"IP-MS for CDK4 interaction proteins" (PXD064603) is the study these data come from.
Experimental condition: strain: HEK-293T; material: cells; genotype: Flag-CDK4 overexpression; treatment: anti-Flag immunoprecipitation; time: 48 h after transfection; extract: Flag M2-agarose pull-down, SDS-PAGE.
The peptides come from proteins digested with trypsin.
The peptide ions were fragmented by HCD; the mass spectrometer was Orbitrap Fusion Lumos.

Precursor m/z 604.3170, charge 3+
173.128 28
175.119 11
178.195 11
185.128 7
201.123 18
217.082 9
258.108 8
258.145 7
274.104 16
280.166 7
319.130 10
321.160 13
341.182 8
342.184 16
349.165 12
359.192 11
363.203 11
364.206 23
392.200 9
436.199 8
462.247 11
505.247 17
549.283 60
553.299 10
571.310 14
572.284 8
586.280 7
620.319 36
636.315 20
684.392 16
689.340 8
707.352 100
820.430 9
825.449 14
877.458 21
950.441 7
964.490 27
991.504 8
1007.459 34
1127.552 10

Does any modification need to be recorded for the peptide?
Yes. On the peptide: propionamide on C16.

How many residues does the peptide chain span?
17 residues.

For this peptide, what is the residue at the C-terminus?
Residue: arginine (R).

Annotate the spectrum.
y1 175.119 | y2 349.165 | y3 462.247 | y4 549.283 | y5 620.319 | y6 707.352 | y7 820.430 | y8 877.458 | y9 964.490 | y10 1127.552 | b2 217.082 | b3 274.104 | b6 571.310 | b7 684.392 | b10 991.504 | y6-H2O 689.340 | b6-H2O 553.299 | int LS-CO 173.128 | int LA 185.128 | int LS 201.123 | int SGL 258.145 | int LSAS 359.192

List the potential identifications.
TDGILALYSGLSASLC(+71.04)R (probable)

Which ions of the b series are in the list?
b2, b3, b6, b7 and b10.